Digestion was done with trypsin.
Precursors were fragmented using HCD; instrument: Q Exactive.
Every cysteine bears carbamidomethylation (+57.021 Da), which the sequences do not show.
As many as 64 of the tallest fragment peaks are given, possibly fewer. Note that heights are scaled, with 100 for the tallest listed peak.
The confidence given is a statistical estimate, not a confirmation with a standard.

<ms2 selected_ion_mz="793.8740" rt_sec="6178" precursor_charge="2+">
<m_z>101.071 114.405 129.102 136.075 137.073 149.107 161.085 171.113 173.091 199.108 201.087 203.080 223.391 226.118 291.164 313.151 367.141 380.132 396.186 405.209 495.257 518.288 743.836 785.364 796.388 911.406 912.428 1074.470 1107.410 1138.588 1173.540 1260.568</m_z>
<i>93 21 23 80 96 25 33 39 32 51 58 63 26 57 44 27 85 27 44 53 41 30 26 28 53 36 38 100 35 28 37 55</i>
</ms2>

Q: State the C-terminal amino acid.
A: That is lysine (K).

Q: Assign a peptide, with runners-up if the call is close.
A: TPQSVYDYDLNSGK
Confidence: 99%

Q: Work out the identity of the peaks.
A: 1074.470 y9, 101.071 imm. Q, 136.075 imm. Y, 226.118 PQ internal, 1260.568 y11, 796.388 y7, 405.209 y4, 199.108 b2, 396.186 b4-H2O, 291.164 y3, 495.257 b5-H2O, 171.113 a2, 1173.540 y10, 911.406 y8, 518.288 y5, 785.364 parent-NH3++, 313.151 PQS internal, 129.102 y1-H2O